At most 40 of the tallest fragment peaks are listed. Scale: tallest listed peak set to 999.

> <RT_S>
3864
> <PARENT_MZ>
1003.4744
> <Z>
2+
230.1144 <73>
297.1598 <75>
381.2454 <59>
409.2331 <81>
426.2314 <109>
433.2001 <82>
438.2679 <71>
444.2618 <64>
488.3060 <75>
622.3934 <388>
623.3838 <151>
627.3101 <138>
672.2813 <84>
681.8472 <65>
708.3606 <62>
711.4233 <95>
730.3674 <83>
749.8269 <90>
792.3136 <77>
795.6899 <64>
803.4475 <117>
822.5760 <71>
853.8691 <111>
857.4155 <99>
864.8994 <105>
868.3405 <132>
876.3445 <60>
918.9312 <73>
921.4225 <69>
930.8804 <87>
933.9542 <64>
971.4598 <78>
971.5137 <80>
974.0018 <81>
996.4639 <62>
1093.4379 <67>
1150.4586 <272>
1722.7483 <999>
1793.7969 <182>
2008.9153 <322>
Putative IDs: {"VLAPQISFGPEM[Oxidation]ASEEER": "fairly confident, 90%"}
PTMs: oxidation on M12; Precursor mass error: -6.0 ppm; Protein match: Ribosyldihydronicotinamide dehydrogenase [quinone] (NQO2, Q3SZT2); Taxon: Bos taurus; Stretches of unproven order: V1-L2, Q5-I6, S7-F8, P10-E15, E16-R18
Marked peaks:
b4 381.25
internal PQIS 426.23
y3 433.20
b6 622.39
y9 1093.44
y10 1150.46
y15 1722.75
y16 1793.80

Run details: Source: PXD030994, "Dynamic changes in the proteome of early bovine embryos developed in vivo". The sample derives from Bos taurus. Embryo pools lysed, reduced, alkylated and Trypsin/LysC digested with PreOmics iST kit; one embryo-equivalent (~300 ng) on Aurora C18 nanoLC column, 120 min gradient, timsTOF Pro DDA-PASEF; spectral counting quantification. The sample: strain: Holstein (donor dams); material: pooled embryos; setting: developed in vivo; time: 8-12 cell stage. Digestion protease: trypsin. The experiment used timsTOF Pro as its mass spectrometer.